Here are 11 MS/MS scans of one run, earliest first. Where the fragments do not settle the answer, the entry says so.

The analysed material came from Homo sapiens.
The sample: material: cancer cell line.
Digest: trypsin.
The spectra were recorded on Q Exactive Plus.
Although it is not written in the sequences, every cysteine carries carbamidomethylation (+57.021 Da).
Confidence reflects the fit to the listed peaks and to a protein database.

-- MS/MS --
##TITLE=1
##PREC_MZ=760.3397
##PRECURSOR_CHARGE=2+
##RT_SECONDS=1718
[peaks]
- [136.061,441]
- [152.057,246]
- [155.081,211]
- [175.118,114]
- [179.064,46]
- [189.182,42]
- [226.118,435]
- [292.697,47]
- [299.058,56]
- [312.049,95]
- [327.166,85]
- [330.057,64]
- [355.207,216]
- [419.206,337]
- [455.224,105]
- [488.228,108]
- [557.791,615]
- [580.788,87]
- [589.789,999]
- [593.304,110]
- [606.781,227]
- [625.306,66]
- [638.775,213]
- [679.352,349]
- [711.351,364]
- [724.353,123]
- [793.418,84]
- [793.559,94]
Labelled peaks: no assignments
Plausible peptides: none found

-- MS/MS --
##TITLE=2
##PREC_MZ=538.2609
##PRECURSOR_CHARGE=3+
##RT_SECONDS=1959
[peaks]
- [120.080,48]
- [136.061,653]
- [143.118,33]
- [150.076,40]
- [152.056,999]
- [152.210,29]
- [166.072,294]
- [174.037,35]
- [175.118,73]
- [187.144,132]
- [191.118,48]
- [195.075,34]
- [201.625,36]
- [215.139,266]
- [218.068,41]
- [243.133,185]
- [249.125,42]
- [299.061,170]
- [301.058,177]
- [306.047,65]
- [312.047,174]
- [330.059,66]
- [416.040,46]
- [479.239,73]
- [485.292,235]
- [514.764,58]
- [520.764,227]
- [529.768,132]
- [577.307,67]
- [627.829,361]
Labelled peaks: no assignments
Plausible peptides: no reliable match

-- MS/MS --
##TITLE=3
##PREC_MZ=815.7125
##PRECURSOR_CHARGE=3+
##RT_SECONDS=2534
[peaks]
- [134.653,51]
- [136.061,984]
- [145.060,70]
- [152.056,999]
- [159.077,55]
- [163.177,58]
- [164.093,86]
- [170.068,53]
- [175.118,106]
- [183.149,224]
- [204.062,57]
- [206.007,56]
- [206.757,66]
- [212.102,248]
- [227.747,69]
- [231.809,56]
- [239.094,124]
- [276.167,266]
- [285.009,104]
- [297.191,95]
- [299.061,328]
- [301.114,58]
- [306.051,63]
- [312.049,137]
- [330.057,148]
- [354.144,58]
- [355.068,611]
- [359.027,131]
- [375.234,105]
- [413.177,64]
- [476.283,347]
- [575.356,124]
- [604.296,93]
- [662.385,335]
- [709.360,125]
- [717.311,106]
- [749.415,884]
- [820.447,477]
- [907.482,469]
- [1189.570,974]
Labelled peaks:
175.12: y1
276.17: y2
375.23: y3
476.28: y4
575.36: y5
662.39: y6
749.42: y7
820.45: y8
907.48: y9
159.08: b2
717.31: b9
604.30: y13-H3PO4++
709.36: y15-H3PO4++
212.10: b3-H2O
Plausible peptides:
1. ASASGSGAQVGGPISS(ph)GSSASSVTVTR: tentative
2. ASASGSGAQVGGPIS(ph)SGSSASSVTVTR: doubtful
3. ASASGSGAQVGGPISSGS(ph)SASSVTVTR: doubtful
The doubt is over which residue is modified.

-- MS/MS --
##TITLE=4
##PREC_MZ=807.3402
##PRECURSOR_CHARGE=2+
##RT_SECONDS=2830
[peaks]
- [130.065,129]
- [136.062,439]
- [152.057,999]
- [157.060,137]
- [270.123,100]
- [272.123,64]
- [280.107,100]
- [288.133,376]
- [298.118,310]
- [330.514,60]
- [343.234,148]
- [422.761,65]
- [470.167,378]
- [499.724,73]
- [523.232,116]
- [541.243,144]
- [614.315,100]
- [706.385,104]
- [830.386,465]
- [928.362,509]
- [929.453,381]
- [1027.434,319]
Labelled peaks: no assignments
Plausible peptides: unknown

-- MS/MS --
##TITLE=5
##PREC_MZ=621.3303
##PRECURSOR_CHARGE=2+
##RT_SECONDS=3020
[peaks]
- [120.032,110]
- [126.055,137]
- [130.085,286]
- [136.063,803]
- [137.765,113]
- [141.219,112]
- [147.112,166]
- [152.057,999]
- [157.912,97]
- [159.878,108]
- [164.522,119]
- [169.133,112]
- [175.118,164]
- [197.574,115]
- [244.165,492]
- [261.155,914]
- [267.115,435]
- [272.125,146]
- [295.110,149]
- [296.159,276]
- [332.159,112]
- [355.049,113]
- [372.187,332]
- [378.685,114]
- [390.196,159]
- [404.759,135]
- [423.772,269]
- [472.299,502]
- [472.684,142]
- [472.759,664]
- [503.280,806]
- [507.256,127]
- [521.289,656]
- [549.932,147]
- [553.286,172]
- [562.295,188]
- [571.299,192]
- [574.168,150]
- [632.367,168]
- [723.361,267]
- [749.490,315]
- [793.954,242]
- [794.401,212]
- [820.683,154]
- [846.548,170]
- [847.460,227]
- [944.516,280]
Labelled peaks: no assignments
Plausible peptides: unidentified

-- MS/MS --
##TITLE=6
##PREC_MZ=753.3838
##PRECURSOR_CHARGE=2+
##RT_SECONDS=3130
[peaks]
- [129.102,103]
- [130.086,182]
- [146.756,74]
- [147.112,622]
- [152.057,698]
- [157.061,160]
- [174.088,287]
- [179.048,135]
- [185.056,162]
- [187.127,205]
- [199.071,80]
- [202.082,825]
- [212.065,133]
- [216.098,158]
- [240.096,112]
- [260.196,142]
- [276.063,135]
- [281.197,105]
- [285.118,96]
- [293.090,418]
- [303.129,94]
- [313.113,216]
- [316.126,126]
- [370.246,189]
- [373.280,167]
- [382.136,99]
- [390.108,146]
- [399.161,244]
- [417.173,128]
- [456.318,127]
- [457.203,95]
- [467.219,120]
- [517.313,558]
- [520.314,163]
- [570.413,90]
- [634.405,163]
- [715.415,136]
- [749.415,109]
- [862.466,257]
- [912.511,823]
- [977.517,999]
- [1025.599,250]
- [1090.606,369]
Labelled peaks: no assignments
Plausible peptides: none found

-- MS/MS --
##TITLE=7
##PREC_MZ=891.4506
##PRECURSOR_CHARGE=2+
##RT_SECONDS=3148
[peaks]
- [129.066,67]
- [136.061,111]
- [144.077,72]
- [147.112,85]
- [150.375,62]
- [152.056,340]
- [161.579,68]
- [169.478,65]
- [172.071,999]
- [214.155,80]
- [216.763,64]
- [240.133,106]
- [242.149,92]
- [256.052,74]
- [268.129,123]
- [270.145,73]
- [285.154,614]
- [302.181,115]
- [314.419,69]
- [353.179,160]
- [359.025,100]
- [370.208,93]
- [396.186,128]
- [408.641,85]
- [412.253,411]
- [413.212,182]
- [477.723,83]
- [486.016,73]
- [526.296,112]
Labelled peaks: no assignments
Plausible peptides: unassigned

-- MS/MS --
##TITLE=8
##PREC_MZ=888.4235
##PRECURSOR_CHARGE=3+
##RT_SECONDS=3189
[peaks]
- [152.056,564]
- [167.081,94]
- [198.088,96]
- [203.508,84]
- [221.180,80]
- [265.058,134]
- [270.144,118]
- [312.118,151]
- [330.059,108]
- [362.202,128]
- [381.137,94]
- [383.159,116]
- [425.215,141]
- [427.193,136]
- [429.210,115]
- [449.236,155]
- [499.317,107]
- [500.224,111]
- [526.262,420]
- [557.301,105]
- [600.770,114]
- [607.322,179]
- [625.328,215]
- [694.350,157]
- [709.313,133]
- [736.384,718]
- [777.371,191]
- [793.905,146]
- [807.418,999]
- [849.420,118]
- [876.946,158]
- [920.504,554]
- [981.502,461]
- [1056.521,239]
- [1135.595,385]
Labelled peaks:
362.20: y3
449.24: y4
736.38: y7
807.42: y8
920.50: y9
1135.60: y11
427.19: b4
526.26: b5
625.33: b6
981.50: b10
876.95: y18-H3PO4++
607.32: b6-H2O
694.35: b7-H2O
265.06: internal-PS(ph)
270.14: internal-TPA
425.22: internal-PNNV
Plausible peptides:
1. TPNNVVSTPAPS(ph)PDASQLASSLSSQK: fairly confident
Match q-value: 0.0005

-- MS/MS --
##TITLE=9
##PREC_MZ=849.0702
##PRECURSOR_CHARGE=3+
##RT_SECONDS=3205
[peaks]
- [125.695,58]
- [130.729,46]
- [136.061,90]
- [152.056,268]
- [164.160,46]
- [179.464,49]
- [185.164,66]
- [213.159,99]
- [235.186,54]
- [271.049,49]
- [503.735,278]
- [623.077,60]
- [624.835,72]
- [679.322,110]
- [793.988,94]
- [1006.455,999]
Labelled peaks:
679.32: y6
1006.46: y9
503.74: y9++
213.16: b2
185.16: a2
Plausible peptides:
1. VLAPASTLQSSY(ph)QIPTENSMTAR: doubtful
2. VLAPASTLQSS(ph)YQIPTENSMTAR: doubtful
3. VLAPASTLQS(ph)SYQIPTENSMTAR: doubtful
4. VLAPAS(ph)TLQSSYQIPTENSMTAR: doubtful
The doubt is over which residue is modified.

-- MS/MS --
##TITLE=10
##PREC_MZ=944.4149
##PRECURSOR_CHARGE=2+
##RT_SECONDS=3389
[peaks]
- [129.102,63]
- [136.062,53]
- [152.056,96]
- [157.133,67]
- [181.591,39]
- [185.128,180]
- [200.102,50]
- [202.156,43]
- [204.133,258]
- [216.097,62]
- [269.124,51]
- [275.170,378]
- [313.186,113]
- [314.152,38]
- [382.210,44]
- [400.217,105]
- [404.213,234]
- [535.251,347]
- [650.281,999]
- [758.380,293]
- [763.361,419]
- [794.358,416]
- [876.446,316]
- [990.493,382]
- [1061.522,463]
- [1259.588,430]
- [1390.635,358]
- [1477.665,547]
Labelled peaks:
204.13: y2
275.17: y3
404.21: y4
535.25: y5
650.28: y6
763.36: y7
876.45: y8
990.49: y9
1061.52: y10
185.13: b2
313.19: b3
400.22: b4
129.10: y1-H2O
1259.59: y12-H3PO4
1390.64: y13-H3PO4
1477.67: y14-H3PO4
382.21: b4-H2O
157.13: a2
200.10: internal-AQ
216.10: internal-QS
Plausible peptides:
1. IAQSMS(ph)EANLIDMEAGK: confident
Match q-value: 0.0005

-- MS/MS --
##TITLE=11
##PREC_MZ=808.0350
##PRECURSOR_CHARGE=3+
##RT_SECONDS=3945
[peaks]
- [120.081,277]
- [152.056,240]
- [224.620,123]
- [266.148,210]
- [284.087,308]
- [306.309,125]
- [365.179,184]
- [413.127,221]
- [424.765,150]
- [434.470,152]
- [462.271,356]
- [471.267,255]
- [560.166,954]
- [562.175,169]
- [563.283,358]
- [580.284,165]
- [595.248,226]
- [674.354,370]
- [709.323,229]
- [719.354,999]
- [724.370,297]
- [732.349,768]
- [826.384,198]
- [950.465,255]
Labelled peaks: no assignments
Plausible peptides: not identified